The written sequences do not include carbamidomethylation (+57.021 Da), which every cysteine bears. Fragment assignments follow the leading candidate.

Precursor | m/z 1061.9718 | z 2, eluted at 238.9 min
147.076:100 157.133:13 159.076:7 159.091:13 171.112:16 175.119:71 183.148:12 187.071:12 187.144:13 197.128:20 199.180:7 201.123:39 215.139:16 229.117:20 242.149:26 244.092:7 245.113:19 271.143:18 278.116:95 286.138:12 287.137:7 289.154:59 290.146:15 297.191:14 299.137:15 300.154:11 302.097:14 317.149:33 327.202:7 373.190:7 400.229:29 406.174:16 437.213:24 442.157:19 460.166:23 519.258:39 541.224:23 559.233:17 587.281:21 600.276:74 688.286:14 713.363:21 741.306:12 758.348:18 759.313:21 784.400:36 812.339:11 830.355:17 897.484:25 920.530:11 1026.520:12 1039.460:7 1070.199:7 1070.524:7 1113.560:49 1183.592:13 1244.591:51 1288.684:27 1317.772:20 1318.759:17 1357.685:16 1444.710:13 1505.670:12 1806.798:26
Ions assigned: y1 = 147.076 | b2 = 159.076 | internal-IGA = 242.149 | y2 = 278.116 | internal-DAV = 286.138 | internal-AVE = 300.154 | internal-ADD = 302.097 | internal-IGAM = 373.190 | y4 = 406.174 | b5-H2O = 442.157 | b5 = 460.166 | y5 = 519.258 | b6-H2O = 541.224 | b6 = 559.233 | b8-H2O = 741.306 | b8 = 759.313 | b9-H2O = 812.339 | b9 = 830.355
Possible peptides:
  SADDAVEAASYFDYVIGAMQ (prob. 99%)
Elemental formula: C93H135N21O34S
Error: +4.2 ppm

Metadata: The proteins underwent trypsin digestion. The measurements used Q Exactive as the mass spectrometer and HCD for fragmentation.